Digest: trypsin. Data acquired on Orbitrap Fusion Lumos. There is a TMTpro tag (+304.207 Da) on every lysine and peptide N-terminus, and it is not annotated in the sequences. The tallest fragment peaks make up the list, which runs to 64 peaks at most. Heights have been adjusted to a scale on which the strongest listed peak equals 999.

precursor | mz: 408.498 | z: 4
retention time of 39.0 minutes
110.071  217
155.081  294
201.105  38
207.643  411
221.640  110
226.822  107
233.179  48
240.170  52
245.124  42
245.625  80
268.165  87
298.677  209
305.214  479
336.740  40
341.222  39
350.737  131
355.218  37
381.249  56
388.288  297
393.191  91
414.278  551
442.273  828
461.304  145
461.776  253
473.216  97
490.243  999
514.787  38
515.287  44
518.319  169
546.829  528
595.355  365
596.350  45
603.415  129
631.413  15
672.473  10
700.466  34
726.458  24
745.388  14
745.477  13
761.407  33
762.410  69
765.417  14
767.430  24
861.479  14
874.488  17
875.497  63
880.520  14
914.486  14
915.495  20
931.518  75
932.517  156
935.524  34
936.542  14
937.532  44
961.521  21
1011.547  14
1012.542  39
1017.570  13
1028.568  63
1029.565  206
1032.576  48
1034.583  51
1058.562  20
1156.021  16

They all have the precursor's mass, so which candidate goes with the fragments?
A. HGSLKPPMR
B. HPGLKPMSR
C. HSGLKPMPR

Answer: B, HPGLKPMSR.

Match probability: 99%
Labelled peaks: 490.243 (y4) | 442.273 (b1) | 414.278 (a1) | 546.829 (y7++) | 305.214 (cleaved tag) | 595.355 (y8++) | 155.081 (internal-PG) | 461.776 (y5++) | 110.071 (Imm-H) | 298.677 (b3++) | 518.319 (y6++) | 603.415 (internal-GLK) | 221.640 (b1++) | 473.216 (y4-NH3) | 393.191 (y3) | 268.165 (internal-PGL) | 245.625 (y4++) | 381.249 (b5+++) | 596.350 (b3) | 245.124 (y2-NH3) | 355.218 (b4++) | 700.466 (internal-PGLK)